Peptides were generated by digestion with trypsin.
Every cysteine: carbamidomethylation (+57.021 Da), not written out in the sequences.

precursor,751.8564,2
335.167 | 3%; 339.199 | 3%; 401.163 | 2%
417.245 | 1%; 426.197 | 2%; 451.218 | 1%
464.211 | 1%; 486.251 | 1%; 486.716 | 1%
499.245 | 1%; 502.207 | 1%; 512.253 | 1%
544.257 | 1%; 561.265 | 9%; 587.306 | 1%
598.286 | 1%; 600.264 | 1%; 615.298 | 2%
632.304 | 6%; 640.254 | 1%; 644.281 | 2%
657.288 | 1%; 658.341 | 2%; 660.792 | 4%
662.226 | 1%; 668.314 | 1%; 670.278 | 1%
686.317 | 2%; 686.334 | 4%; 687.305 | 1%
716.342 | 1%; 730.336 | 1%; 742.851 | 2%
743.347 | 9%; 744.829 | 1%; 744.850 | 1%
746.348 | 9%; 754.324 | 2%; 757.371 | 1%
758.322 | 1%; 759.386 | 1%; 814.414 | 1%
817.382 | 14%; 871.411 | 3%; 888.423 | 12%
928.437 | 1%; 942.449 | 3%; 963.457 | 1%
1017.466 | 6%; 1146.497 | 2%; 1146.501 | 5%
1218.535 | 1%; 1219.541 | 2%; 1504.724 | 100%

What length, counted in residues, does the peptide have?
It contains 15 residues.

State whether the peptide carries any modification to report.
Negative.

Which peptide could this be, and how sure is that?
ALTAEEAANAPEGMK
Conf.: 0.99
Runners-up: -

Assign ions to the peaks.
339.199 b4-H2O; 401.163 int(AEEA); 464.211 y4; 486.251 b5; 561.265 y5; 600.264 y12-H2O++; 615.298 b6; 632.304 y6; 658.341 a7; 668.314 b7-H2O; 686.334 b7; 716.342 y14++; 742.851 precursor-H2O++; 743.347 precursor-NH3++; 746.348 y7; 757.371 b8; 817.382 y8; 871.411 b9; 888.423 y9; 942.449 b10; 1017.466 y10; 1146.501 y11